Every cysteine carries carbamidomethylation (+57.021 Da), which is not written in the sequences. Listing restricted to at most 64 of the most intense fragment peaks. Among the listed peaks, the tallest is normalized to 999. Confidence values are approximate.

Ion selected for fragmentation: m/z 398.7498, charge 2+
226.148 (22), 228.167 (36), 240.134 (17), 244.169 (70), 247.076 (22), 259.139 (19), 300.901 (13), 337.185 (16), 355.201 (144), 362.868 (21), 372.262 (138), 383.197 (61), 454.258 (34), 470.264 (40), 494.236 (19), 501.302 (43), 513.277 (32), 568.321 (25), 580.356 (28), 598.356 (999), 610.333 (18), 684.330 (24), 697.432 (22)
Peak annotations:
244.169  y2 +PK
372.262  y3 +K
501.302  y4 +E
598.356  y5 +P
697.432  y6 +V
580.356  y5-H2O
355.201  PEK internal
Possible peptides:
1) VVPEKPK (99%)
Precursor error: -0.5 ppm
Intensity explained: 78%
Backbone bonds with an ion: 5 of 6
Organism: Flavobacterium johnsoniae
Order not shown by the fragments: P6-K7

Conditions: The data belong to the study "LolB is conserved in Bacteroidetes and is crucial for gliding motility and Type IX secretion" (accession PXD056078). In terms of species, the sample is from Flavobacterium johnsoniae. enzyme=trypsin. The spectra were recorded on timsTOF Pro.